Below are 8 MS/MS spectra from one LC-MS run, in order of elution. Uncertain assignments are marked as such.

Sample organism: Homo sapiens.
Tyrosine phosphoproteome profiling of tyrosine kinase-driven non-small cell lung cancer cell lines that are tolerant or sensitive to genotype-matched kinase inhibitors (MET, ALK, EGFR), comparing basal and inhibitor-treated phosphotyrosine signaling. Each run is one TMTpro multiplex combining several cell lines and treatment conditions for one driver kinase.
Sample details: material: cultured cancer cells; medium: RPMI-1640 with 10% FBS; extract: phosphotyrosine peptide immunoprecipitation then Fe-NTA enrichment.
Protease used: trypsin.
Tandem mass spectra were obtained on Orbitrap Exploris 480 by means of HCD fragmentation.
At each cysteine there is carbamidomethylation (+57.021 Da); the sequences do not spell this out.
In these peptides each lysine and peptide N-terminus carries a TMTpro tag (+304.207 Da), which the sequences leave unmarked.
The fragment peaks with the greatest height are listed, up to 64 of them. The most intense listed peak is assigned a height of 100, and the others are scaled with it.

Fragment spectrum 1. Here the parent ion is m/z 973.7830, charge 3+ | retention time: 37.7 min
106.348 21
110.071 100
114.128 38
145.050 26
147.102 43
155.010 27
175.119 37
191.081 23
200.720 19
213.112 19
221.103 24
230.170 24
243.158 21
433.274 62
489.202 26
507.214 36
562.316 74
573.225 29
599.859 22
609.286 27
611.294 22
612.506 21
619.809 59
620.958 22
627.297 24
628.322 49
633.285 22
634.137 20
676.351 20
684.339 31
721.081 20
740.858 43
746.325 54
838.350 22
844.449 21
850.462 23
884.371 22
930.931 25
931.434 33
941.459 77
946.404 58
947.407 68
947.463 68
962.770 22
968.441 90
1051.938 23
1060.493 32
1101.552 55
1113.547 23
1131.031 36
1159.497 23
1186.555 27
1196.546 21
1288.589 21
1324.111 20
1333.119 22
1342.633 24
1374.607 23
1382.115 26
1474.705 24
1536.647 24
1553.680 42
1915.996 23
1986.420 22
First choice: QEPQGQEHQGGENHLAENTLY[Phospho]R
Match confidence: secure
Molecular formula: C113[13C]7H185N36[15N]2O45P | Theoretical neutral mass: 2918.3269 Da
Ion assignments: 110.071 (imm(H)); 175.119 (y1+); 433.274 (b1+); 562.316 (b2+); 611.294 (b8-NH3++); 619.809 (b8++); 740.858 (b11++); 746.325 (y5+); 844.449 (b5+); 930.931 (b14++); 931.434 (b14++ isotope); 946.404 (y7+); 947.407 (y7+ isotope); 1101.552 (b7+); 1186.555 (b19-NH3++); 1196.546 (y9+); 1536.647 (y13-NH3+); 1553.680 (y13+)

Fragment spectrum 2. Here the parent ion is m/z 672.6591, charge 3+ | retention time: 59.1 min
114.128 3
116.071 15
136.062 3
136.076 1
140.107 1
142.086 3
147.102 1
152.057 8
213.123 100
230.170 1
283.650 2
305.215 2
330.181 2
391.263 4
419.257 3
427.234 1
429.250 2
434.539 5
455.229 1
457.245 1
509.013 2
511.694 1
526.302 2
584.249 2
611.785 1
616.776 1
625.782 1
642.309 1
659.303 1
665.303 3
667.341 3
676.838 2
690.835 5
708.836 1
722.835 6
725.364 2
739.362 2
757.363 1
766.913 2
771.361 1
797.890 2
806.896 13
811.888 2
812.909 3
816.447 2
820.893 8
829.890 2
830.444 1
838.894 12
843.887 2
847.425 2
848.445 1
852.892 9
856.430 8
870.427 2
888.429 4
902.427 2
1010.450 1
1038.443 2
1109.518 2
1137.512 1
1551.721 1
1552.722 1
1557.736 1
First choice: NM[Oxidation]TPY[Phospho]RSPPPYVPP
Match confidence: probable
Molecular formula: C83[13C]7H136N19[15N]2O27PS | Theoretical neutral mass: 2014.9548 Da | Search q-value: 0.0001
Ion assignments: 116.071 (y1+); 136.076 (imm(Y)); 213.123 (y2+); 305.215 (cleaved tag); 391.263 (a1+); 419.257 (b1+); 455.229 (int PPPY); 457.245 (y4-H2O+); 616.776 (b7-H2O++); 625.782 (b7++); 665.303 (b8-H2O++); 667.341 (b3+); 722.835 (b9++); 771.361 (b10++); 843.887 (b11-H2O++); 852.892 (b11++); 902.427 (b12++)

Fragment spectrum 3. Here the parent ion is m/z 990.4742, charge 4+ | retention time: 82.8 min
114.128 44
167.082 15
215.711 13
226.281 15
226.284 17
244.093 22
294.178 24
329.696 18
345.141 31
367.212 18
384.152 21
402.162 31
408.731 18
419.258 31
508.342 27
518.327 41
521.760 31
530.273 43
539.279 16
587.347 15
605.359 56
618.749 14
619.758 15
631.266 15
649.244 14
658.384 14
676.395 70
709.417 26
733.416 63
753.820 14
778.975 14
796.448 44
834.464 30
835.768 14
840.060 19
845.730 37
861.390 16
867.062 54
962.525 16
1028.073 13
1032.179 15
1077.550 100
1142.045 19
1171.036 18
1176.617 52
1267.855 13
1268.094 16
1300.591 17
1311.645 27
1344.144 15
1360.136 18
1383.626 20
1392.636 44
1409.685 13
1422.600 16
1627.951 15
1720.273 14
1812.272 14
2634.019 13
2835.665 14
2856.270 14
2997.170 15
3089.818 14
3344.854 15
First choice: NVSAGTQDVPSPPSDYVERVDSPM[Oxidation]AY[Phospho]SSNGK
Match confidence: outside chance
Other candidates: NVSAGTQDVPSPPSDY[Phospho]VERVDSPM[Oxidation]AYSSNGK [outside chance]; NVSAGTQDVPSPPSDYVERVDS[Phospho]PM[Oxidation]AYSSNGK [outside chance]; NVSAGTQDVPS[Phospho]PPSDYVERVDSPM[Oxidation]AYSSNGK [outside chance]
The fragments leave the site open.
Ion assignments for the leading candidate: 244.093 (int QD); 345.141 (int TQD); 402.162 (int GTQD); 419.258 (b1+); 508.342 (y2+); 518.327 (b2+); 587.347 (b3-H2O+); 605.359 (b3+); 658.384 (b4-H2O+); 676.395 (b4+); 709.417 (y4+); 733.416 (b5+); 796.448 (y5+); 834.464 (b6+); 867.062 (y20+++); 962.525 (b7+); 1077.550 (b8+); 1176.617 (b9+); 1383.626 (y22-NH3++)

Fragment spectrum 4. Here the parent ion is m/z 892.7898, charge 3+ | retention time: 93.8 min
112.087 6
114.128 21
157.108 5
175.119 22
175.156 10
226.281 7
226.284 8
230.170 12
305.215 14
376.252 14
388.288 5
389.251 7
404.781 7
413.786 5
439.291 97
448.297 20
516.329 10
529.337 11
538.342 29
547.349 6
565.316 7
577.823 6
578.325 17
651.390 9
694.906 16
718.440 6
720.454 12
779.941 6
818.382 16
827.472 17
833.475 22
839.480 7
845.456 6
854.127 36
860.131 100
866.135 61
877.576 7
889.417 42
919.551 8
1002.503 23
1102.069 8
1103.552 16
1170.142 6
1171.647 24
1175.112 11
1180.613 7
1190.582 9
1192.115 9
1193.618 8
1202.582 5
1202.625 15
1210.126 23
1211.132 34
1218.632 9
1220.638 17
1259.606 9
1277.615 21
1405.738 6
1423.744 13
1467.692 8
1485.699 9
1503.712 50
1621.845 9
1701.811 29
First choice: AKS[Phospho]PTPESSTIASY[Phospho]VTLR
Match confidence: probable
Other candidates: AKSPT[Phospho]PESSTIASY[Phospho]VTLR [outside chance]
The fragments leave the site open.
Molecular formula: C99[13C]14H190N24[15N]4O41P2 | Theoretical neutral mass: 2675.3470 Da
Ion assignments for the leading candidate: 112.087 (imm(R-NH3)); 157.108 (y1-H2O+); 175.119 (y1+); 305.215 (cleaved tag); 376.252 (b1+); 389.251 (y3+); 404.781 (b2++); 439.291 (b3-H3PO4++); 538.342 (b5-H3PO4++); 578.325 (b5-H2O++); 651.390 (b7-H3PO4++); 694.906 (b8-H3PO4++); 818.382 (y6+); 860.131 (parent-H3PO4+++); 877.576 (b3-H3PO4+); 889.417 (y7+); 1002.503 (y8+); 1102.069 (y17-H3PO4++); 1103.552 (y9+); 1190.582 (y10+); 1259.606 (y11-H2O+); 1277.615 (y11+); 1485.699 (y13-H2O+); 1503.712 (y13+); 1701.811 (y15+)

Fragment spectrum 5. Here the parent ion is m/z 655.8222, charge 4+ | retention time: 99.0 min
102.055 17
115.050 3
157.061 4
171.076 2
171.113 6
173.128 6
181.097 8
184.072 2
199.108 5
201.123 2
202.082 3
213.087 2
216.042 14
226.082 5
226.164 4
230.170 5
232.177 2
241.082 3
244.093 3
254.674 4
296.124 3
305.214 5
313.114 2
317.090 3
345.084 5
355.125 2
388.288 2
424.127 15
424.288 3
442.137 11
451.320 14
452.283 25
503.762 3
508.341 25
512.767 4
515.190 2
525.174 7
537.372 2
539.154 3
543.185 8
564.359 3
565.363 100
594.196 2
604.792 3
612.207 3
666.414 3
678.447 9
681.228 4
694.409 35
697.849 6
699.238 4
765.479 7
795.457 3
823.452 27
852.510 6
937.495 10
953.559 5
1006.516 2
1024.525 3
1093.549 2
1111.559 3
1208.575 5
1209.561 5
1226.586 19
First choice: FLEENSSDPTY[Phospho]TSSLGGK
Match confidence: favoured
Other candidates: FLEENSSDPT[Phospho]YTSSLGGK [outside chance]
The fragments leave the site open.
Ion assignments for the leading candidate: 102.055 (imm(E)); 115.050 (int GG); 171.113 (int LG); 173.128 (int SL-CO); 181.097 (int PT-H2O); 184.072 (int NS-H2O); 199.108 (int PT); 201.123 (int SL); 202.082 (int NS); 213.087 (int DP); 216.042 (imm(Y(ph))); 226.082 (int EN-H2O); 226.164 (y1++); 244.093 (int EN); 254.674 (y2++); 305.214 (cleaved tag); 317.090 (int TY[Phospho]-CO); 345.084 (int TY[Phospho]); 424.127 (int PTY[Phospho]-H2O); 424.288 (a1+); 442.137 (int PTY[Phospho]); 451.320 (y1+); 452.283 (b1+); 508.341 (y2+); 537.372 (a2+); 543.185 (int PTY[Phospho]T); 565.363 (b2+); 666.414 (a3+); 678.447 (y4+); 694.409 (b3+); 697.849 (y10++); 765.479 (y5+); 795.457 (a4+); 823.452 (b4+); 852.510 (y6+); 937.495 (b5+); 953.559 (y7+); 1006.516 (b6-H2O+); 1024.525 (b6+); 1093.549 (b7-H2O+); 1111.559 (b7+); 1208.575 (b8-H2O+); 1209.561 (b8-NH3+); 1226.586 (b8+)

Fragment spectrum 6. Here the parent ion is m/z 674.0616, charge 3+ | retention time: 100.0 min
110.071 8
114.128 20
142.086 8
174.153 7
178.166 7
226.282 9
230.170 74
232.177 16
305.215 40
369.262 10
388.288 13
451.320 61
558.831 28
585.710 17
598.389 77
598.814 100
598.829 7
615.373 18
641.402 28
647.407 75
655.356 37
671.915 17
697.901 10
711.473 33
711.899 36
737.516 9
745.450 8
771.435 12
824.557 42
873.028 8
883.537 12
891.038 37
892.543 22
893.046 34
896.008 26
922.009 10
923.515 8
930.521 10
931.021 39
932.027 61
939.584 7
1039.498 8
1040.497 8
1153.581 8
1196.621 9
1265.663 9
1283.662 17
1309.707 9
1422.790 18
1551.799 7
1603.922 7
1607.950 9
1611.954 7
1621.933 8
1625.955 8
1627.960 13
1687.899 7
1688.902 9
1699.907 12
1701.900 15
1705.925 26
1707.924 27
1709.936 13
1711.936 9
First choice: KTY[Phospho]DLLFK
Match confidence: secure
Molecular formula: C74[13C]21H154N13[15N]6O25P | Theoretical neutral mass: 2019.1628 Da
Ion assignments: 305.215 (cleaved tag); 369.262 (b1++); 451.320 (y1+); 598.389 (y2+); 598.814 (b4++); 641.402 (parent-H3PO4+++); 655.356 (b5++); 711.473 (y3+); 711.899 (b6++); 737.516 (b1+); 824.557 (y4+); 939.584 (y5+); 1196.621 (b4+); 1283.662 (y7+); 1309.707 (b5+); 1422.790 (b6+)

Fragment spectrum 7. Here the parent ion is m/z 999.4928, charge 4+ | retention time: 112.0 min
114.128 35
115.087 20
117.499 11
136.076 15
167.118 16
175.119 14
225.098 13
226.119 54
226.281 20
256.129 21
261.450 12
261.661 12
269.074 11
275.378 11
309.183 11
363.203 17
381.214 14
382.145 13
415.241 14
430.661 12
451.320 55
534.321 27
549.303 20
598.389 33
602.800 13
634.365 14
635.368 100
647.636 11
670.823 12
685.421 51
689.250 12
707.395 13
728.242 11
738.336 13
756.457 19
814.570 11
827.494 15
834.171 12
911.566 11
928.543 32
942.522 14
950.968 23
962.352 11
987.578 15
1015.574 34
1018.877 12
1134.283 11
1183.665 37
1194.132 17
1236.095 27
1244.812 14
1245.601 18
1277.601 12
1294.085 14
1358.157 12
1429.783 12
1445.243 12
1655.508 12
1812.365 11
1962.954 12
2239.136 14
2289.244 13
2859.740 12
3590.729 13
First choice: TQTPPVSPAPQPTEERLPSS[Phospho]PVY[Phospho]EDAASFK
Match confidence: uncertain
Other candidates: TQTPPVSPAPQPTEERLPS[Phospho]SPVY[Phospho]EDAASFK [outside chance]; TQTPPVSPAPQPT[Phospho]EERLPSSPVY[Phospho]EDAASFK [outside chance]
The fragments leave the site open.
Ion assignments for the leading candidate: 136.076 (imm(Y)); 256.129 (int SPA); 381.214 (int PPVS); 451.320 (y1+); 534.321 (b2+); 549.303 (int PPVSPA); 598.389 (y2+); 635.368 (b3+); 685.421 (y3+); 756.457 (y4+); 827.494 (y5+); 928.543 (b6+); 942.522 (y6+); 987.578 (a7+); 1015.574 (b7+); 1183.665 (b9+); 1194.132 (b20-H3PO4++); 1294.085 (y19++)

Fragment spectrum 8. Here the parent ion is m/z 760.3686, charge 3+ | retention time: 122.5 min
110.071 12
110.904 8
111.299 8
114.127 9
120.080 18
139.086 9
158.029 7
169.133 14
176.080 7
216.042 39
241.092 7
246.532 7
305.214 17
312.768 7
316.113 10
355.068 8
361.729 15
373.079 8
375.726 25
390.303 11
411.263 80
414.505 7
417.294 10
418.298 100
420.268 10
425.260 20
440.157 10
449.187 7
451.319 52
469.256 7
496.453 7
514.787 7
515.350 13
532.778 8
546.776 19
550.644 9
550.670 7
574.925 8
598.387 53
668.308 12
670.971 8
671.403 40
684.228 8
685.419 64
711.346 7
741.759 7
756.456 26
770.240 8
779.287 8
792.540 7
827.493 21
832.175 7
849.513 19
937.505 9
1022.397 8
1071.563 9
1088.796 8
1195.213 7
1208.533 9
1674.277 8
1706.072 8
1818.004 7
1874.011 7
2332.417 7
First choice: LPSS[Phospho]PVY[Phospho]EDAASFK
Match confidence: probable
Other candidates: LPS[Phospho]SPVY[Phospho]EDAASFK [outside chance]
The fragments leave the site open.
Molecular formula: C85[13C]14H155N17[15N]4O35P2 | Theoretical neutral mass: 2278.0821 Da
Ion assignments for the leading candidate: 120.080 (imm(F)); 216.042 (imm(Y(ph))); 305.214 (cleaved tag); 316.113 (int EDA); 355.068 (int Y[Phospho]E-H2O); 373.079 (int Y[Phospho]E); 390.303 (a1+); 418.298 (b1+); 440.157 (int PVY[Phospho]); 451.319 (y1+); 515.350 (b2+); 598.387 (y2+); 671.403 (b4-H3PO4+); 684.228 (int PVY[Phospho]ED); 685.419 (y3+); 756.456 (y4+); 827.493 (y5+); 1071.563 (y7+); 1208.533 (b7+)